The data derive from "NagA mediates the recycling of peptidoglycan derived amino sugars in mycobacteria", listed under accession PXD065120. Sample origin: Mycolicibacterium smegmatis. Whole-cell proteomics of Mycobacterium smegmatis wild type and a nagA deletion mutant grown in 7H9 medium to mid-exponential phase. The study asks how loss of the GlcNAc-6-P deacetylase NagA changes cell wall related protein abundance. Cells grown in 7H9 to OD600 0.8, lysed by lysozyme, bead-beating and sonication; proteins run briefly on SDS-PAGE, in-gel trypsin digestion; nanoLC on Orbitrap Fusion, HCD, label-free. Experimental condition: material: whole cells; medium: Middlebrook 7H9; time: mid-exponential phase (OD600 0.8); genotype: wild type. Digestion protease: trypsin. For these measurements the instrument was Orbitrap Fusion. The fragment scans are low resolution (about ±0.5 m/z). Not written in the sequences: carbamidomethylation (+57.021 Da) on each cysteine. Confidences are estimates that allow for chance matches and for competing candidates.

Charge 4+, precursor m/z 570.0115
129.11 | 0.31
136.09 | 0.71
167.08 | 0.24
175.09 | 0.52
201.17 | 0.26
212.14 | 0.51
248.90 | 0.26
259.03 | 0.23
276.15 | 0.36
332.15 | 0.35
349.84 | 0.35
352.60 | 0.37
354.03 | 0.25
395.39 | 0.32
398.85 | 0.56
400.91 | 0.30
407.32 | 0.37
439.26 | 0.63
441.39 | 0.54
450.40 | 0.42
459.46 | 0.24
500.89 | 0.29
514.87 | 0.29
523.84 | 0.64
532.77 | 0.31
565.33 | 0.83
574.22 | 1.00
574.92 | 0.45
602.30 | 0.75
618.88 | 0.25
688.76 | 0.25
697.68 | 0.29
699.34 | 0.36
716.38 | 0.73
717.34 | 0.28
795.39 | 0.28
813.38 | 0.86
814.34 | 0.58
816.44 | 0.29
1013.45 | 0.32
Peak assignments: 175.09 -> y1 +R; 276.15 -> y2 +T; 439.26 -> y3 +Y; 602.30 -> y4 +Y; 716.38 -> y5 +N; 813.38 -> y6 +P; 407.32 -> y6^2+; 1013.45 -> y8 +EA; 354.03 -> b3 +ESH; 352.60 -> b6^2+ +PHD; 816.44 -> b7 +I; 532.77 -> b9^2+ +TM(ox); 697.68 -> b12^2+ +TVE; 795.39 -> y6-H2O; 523.84 -> b9-H2O^2+; 459.46 -> b8^2+ or b12-H2O^3+; 688.76 -> b12-H2O^2+ or b12-NH3^2+; 136.09 -> immonium Y; 717.34 -> y5 isotope; 814.34 -> y6 isotope
Top candidate: ESHPHDITM(ox)TVEAPNYYTR - 99%
Mods: oxidation on M9
Elemental formula: C98H145N27O34S
Calculated monoisotopic mass: 2276.0168 Da
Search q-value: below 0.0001
Protein: Inosine-5'-monophosphate dehydrogenase (guaB, I7G4D6)
Neutral mass: 2276.017 Da
Stretches of unproven order: E1-H3, P4-D6, T8-M9, T10-V11